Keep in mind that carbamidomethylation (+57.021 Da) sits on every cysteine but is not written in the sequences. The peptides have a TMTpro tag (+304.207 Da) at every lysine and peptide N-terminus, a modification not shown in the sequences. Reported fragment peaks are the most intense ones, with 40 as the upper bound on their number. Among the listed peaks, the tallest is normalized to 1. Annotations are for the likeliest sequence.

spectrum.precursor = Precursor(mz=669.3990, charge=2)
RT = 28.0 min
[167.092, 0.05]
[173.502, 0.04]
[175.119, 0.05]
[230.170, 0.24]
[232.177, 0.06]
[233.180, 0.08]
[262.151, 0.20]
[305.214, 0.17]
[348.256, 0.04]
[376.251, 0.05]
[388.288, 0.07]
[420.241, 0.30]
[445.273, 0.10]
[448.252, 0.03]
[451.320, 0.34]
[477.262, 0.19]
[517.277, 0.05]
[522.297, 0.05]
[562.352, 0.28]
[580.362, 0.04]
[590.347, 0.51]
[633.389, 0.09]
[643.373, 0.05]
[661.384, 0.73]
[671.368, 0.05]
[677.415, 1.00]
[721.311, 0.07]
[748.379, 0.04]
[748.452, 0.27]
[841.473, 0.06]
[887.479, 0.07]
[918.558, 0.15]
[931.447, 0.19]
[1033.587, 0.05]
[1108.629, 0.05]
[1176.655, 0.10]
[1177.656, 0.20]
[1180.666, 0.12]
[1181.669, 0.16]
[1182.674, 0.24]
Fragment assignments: 305.214 tag ion | 420.241 b1 | 451.320 y1 | 477.262 b2 | 562.352 a3 | 580.362 y2 | 590.347 b3 | 633.389 a4 | 643.373 b4-H2O | 661.384 b4 | 677.415 y3 | 748.452 y4 | 887.479 b6 | 918.558 y6
First choice: DGLAPEK
P(correct): 99%
Mods: only the fixed ones
Molecular formula: C47[13C]14H102N10[15N]4O18
Theoretical neutral mass: 1336.7848 Da
Matched intensity: 63%
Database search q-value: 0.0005
Organism: Rattus norvegicus

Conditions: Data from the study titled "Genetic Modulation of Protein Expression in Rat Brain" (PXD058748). organism=Rattus norvegicus. The sample: material: whole brain. Proteolysis was carried out with trypsin. Tandem mass spectra were obtained on Orbitrap Fusion by means of HCD fragmentation.